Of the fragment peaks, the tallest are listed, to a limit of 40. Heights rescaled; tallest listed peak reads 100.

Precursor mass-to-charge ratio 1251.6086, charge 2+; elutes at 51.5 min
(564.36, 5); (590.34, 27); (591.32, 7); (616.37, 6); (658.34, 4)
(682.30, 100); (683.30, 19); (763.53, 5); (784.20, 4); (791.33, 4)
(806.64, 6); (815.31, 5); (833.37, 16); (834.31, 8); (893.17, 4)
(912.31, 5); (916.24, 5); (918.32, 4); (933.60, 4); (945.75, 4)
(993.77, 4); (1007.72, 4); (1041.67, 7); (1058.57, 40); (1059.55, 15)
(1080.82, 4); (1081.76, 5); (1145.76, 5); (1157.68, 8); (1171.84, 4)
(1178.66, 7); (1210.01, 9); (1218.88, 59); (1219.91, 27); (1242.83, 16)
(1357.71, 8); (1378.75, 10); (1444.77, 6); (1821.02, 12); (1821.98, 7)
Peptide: RENFC(diox)NIHVSLVPQPSSTGEQK [0.35]
Observed mass: 2501.203 Da
Ion assignments: 682.30 [b(5)], 683.30 [b(5) isotope], 833.37 [y(8)], 834.31 [y(8) isotope], 1058.57 [y(10)], 1059.55 [y(10) isotope], 1145.76 [b(9)], 1157.68 [y(11)], 1178.66 [b(21)^2], 1242.83 [p-H2O^2], 1357.71 [y(13)], 1444.77 [b(12)], 1821.02 [y(17)], 1821.98 [y(17) isotope]

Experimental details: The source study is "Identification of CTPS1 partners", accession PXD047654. In terms of species, the sample is from Homo sapiens. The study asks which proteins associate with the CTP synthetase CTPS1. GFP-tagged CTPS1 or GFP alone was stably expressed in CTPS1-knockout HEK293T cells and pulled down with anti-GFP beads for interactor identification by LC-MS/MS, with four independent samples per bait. Sample conditions: strain: HEK293T; material: cells; extract: GFP-Trap immunoprecipitate, on-bead tryptic digest. Digestion protease: trypsin. The instrument in this experiment was Orbitrap Fusion; ions were fragmented by HCD. Low-resolution MS/MS; allow 0.5 m/z on fragment masses.